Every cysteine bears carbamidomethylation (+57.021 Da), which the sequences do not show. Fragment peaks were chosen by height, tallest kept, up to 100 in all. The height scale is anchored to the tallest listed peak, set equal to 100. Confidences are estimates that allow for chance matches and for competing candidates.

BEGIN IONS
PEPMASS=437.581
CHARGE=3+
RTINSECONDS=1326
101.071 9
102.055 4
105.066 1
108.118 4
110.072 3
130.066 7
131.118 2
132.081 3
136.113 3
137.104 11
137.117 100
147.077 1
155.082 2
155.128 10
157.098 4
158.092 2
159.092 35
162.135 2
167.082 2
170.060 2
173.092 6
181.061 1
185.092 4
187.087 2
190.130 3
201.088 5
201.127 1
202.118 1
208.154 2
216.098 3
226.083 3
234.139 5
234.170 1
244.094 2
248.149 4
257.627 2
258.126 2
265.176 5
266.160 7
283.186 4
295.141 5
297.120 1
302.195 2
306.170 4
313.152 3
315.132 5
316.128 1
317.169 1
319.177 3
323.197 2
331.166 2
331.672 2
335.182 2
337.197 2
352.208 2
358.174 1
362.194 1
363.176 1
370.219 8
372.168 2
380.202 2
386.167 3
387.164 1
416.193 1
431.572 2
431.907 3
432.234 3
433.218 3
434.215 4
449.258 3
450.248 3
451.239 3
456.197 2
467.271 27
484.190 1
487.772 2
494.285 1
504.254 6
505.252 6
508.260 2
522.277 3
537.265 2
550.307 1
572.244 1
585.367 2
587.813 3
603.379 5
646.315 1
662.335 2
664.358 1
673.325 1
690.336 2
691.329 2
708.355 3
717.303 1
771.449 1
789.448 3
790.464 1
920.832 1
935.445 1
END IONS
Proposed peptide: K[Label:13C(6)15N(2)]AENAWK[Label:13C(6)15N(2)]PSQK[Label:13C(6)15N(2)]
Confidence: confident, 99%
Next best: nothing close
Elemental formula: C39[13C]18H91N11[15N]6O17; Calculated mass: 1309.7205 Da; Bonds covered: 10 of 10; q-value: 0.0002; Protein: Eukaryotic translation initiation factor 4 gamma 3 (EIF4G3, O43432); Precursor neutral mass: 1309.721 Da
Labelled peaks: 101.071 = imm(Q) | 102.055 = imm(E) | 137.117 = y(1)-H2O | 155.128 = y(1) | 159.092 = imm(W) | 208.154 = b(2) | 234.139 = y(4) 2+ | 265.176 = y(2)-H2O | 266.160 = y(2)-NH3 | 283.186 = y(2) | 295.141 = int PSQ-H2O | 297.120 = int AEN-H2O | 302.195 = y(5) 2+ | 313.152 = int PSQ | 315.132 = int AEN | 337.197 = b(3) | 352.208 = y(3)-H2O | 370.219 = y(3) | 372.168 = int NAW | 386.167 = int AENA | 431.907 = p-NH3 3+ | 434.215 = b(4)-NH3 | 449.258 = y(4)-H2O | 450.248 = y(4)-NH3 | 451.239 = b(4) | 467.271 = y(4) | 487.772 = y(8) 2+ | 494.285 = a(5) | 505.252 = b(5)-NH3 | 522.277 = b(5) | 585.367 = y(5)-H2O | 587.813 = y(10) 2+ | 603.379 = y(5) | 691.329 = b(6)-NH3 | 708.355 = b(6) | 771.449 = y(6)-H2O

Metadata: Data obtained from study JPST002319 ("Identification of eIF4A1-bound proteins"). Material from Homo sapiens was analysed. Sample conditions: strain: HEK293; material: cells; extract: streptavidin pulldown; silac mix: light naive cells vs heavy SBP-tagged eIF4A1-expressing cells. Enzyme: trypsin. The instrument in this experiment was Q Exactive.